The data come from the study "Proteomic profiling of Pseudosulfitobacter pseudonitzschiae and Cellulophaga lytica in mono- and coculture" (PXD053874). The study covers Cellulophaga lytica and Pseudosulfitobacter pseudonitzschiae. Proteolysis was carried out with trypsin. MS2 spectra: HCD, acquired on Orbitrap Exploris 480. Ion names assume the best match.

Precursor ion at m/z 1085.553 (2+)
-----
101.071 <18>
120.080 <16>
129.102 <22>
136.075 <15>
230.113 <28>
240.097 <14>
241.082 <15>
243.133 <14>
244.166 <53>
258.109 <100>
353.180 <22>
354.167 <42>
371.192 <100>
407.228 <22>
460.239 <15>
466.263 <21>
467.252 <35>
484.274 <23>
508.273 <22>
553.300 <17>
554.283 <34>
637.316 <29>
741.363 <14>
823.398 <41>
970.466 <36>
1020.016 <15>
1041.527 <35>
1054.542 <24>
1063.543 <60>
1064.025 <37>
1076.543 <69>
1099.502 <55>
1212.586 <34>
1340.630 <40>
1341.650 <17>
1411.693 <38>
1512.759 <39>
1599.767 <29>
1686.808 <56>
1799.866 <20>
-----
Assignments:
| m/z | ion |
|---|---|
| 244.166 | y2 |
| 407.228 | y3 |
| 508.273 | y4 |
| 637.316 | y5 |
| 823.398 | y6 |
| 970.466 | y7 |
| 1099.502 | y8 |
| 1212.586 | y9 |
| 1340.630 | y10 |
| 1411.693 | y11 |
| 1512.759 | y12 |
| 1599.767 | y13 |
| 1686.808 | y14 |
| 1799.866 | y15 |
| 258.109 | b2 |
| 371.192 | b3 |
| 484.274 | b4 |
| 129.102 | y1-H2O |
| 240.097 | b2-H2O |
| 241.082 | b2-NH3 |
| 353.180 | b3-H2O |
| 354.167 | b3-NH3 |
| 466.263 | b4-H2O |
| 467.252 | b4-NH3 |
| 553.300 | b5-H2O |
| 554.283 | b5-NH3 |
| 1054.542 | b10-NH3 |
| 101.071 | a1 |
| 230.113 | a2 |
| 1076.543 | precursor-H2O++ |
| 243.133 | internal EL |
| 120.080 | Imm-F |
| 136.075 | Imm-Y |
Sequences that fit:
  QELLSSTAQLEFWETYPK	90%
Modifications: none; Chemical formula: C100H148N22O32; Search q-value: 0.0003; Source protein: Multifunctional fusion protein (secD, F0RGC4); Protein positions: 234-251; Observed mass: 2169.091 Da; Termini: one end was not made by the enzyme; Order not fixed by the main ion series: Q1-E2, P17-K18